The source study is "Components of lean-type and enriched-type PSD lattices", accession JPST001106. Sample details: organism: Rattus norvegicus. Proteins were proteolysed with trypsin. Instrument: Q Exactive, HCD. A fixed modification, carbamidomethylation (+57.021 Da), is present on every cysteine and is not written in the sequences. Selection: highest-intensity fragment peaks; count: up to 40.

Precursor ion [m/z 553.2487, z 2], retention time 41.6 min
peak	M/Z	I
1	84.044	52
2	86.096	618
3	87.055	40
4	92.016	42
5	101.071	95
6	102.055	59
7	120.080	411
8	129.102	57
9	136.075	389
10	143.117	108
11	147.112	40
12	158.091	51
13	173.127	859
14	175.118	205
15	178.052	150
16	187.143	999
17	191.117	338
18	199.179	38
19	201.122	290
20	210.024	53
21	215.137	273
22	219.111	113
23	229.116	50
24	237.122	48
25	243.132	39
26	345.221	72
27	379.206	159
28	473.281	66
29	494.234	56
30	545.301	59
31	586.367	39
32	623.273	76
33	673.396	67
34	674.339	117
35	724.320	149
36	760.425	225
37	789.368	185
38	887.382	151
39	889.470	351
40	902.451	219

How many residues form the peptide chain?
The peptide is 9 residues long.

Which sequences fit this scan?
AFYTEDFGR (prob. 0.99)

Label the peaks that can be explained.
175.118 y(1)
379.206 y(3)
494.234 y(4)
623.273 y(5)
724.320 y(6)
887.382 y(7)
219.111 b(2)
158.091 y(1)-NH3
191.117 a(2)
84.044 Imm-E-H2O
102.055 Imm-E
120.080 Imm-F
136.075 Imm-Y
Apparently also in the isolation window: TLESSIQGLR, charge 2, m/z 552.30; its peaks: b(2) 215.137, y(3) 345.221, y(4) 473.281, y(5) 586.367, y(6) 673.396, y(7) 760.425, y(8) 889.470